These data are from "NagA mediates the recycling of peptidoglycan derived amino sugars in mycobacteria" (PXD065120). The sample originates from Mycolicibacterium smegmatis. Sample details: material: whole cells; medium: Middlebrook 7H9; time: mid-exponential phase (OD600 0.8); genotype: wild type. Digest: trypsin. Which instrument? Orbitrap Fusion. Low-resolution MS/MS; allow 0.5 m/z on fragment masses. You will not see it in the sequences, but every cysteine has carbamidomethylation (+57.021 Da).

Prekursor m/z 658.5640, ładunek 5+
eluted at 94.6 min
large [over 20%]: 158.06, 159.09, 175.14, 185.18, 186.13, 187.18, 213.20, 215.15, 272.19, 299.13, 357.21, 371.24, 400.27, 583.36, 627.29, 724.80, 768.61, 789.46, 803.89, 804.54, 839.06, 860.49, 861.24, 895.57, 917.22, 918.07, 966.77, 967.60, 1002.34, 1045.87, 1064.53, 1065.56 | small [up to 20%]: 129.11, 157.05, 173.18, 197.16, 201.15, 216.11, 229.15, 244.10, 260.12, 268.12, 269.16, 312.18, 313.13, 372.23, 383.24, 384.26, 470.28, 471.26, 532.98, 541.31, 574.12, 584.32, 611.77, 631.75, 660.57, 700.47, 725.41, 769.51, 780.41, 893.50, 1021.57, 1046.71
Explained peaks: 175.14: y1 +R, 272.19: y2 +P, 400.27: y3 +K, 627.29: y5 +NL, 893.50: y7 +EH, 1021.57: y8 +K, 660.57: y11++ +QAV, 768.61: y13++ +SE, 803.89: y14++ +A, 860.49: y15++ +L, 917.22: y16++ +L, 966.77: y17++ +V, 1002.34: y18++ +A, 1045.87: y19++ +S, 215.15: b2 +LT, 357.21: b4 +AA, 470.28: b5 +L, 541.31: b6 +A, 157.05: y1-H2O, 158.06: y1-NH3, 197.16: b2-H2O, 268.12: b3-H2O
Interpretation: LTAALASQISDGASAVLLASEQAVKEHNLKPR, almost certain
Molecular formula: C142H242N42O47; Error: -0.0 ppm; Intensity explained: 38%; Backbone bonds with an ion: 18 of 31; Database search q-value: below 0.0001; Protein: Acetyl-CoA acetyltransferase (MSMEG_6008, A0R4Z5); Position in protein: 231-262; Measured neutral mass: 3287.784 Da; Order not fixed by the main ion series: L1-T2, S7-A13, S20-E21, Q22-V24, E26-H27, N28-L29